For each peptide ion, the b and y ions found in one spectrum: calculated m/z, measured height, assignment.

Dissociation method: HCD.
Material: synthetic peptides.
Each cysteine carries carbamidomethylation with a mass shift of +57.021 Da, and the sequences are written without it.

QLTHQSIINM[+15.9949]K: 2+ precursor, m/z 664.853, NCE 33
408.191 <999> = y3+,
147.113 <658> = y1+,
294.148 <538> = y2+,
608.315 <511> = b5+,
721.391 <501> = y6+,
480.257 <461> = b4+,
521.275 <425> = y4+,
1087.556 <310> = y9+,
921.515 <270> = b8+,
242.150 <266> = b2+,
544.282 <244> = y9++

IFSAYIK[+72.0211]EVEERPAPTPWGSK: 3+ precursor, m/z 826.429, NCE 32
1109.063 <999> = y19++,
891.955 <863> = y15++,
261.160 <688> = b2+,
1030.028 <519> = y17++,
948.497 <518> = y16++,
574.298 <466> = y5+,
791.897 <321> = y14++,
291.166 <265> = y3+,
940.489 <211> = y9+,
348.192 <202> = b3+,
1065.547 <200> = y18++,
1182.597 <178> = y20++,
772.399 <174> = y7+,
727.375 <156> = y13++,
1354.675 <134> = y12+,
677.841 <134> = y12++,
1225.632 <119> = y11+,
1582.786 <119> = y14+,
1453.743 <104> = y13+,
147.113 <99> = y1+,
1096.590 <93> = y10+,
1782.902 <57> = y15+,
613.320 <56> = y11++,
419.229 <52> = b4+,
582.292 <47> = b5+,
843.436 <43> = y8+,
548.799 <30> = y10++,
675.346 <23> = y6+,
1166.086 <13> = b20++,
470.748 <13> = y9++,
1895.986 <13> = y16+,
695.376 <11> = b6+,
386.703 <8> = y7++,
769.398 <8> = b12++,
1094.060 <7> = b18++,
853.443 <6> = b14++,
626.827 <4> = b10++,
1024.535 <3> = b8+,
1537.790 <2> = b12+,
817.925 <1> = b13++

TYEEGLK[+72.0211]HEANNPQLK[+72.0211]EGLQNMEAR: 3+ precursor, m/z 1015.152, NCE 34
918.446 <999> = y8+,
1247.605 <863> = y10+,
1047.489 <772> = y9+,
175.119 <648> = y1+,
1360.689 <573> = y11+,
1458.650 <340> = b12+,
620.282 <306> = y5+,
1030.484 <250> = b8+,
748.341 <204> = y6+,
1230.564 <197> = b10+,
246.156 <154> = y2+,
1585.800 <153> = y13+,
375.199 <131> = y3+,
1344.607 <123> = b11+,
265.118 <119> = b2+,
793.404 <96> = y13++,
1159.527 <92> = b9+,
524.248 <85> = y9++,
394.161 <64> = b3+